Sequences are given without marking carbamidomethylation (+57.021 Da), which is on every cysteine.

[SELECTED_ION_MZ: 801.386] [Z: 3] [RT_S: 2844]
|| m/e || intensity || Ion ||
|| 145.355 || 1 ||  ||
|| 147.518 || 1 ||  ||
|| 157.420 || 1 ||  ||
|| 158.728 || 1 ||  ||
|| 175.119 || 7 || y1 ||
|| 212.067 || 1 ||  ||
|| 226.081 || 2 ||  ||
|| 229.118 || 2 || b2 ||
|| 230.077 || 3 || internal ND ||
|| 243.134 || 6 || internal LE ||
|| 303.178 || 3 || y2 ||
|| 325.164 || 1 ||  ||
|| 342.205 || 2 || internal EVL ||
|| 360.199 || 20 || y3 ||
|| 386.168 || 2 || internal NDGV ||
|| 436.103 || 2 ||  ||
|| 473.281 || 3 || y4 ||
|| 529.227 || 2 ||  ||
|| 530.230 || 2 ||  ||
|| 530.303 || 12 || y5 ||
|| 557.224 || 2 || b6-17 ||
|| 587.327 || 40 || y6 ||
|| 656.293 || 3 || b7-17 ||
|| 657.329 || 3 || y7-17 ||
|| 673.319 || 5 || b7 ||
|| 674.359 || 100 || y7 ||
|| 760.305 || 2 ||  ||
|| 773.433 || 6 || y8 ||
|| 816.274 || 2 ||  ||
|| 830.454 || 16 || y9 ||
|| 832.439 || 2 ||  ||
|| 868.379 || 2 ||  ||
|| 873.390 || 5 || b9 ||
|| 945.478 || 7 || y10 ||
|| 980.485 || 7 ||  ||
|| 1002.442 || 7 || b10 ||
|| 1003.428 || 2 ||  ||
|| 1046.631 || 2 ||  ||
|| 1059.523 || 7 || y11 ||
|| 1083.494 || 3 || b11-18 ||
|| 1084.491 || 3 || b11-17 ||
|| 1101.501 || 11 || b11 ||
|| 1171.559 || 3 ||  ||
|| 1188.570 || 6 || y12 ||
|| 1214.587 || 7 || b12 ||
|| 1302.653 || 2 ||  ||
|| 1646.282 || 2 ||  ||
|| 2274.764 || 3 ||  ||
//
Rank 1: LDGSSNVEAEVLENDGVSGGLGQR (0.99)
Modified residues: none | Formula: C97H160N30O41 | Calculated mass: 2401.1357 Da | Cleavages seen: 17 of 23 | From protein: Ubiquitin carboxyl-terminal hydrolase 10 (USP10, Q14694) | Position in protein: 124-147 | Taxon: Homo sapiens | Precursor neutral mass: 2401.136 Da | Residues the ladder does not order: L1-D2, G3-V7, E8-A9

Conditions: Sample origin: Homo sapiens. MS2 fragmentation method: HCD.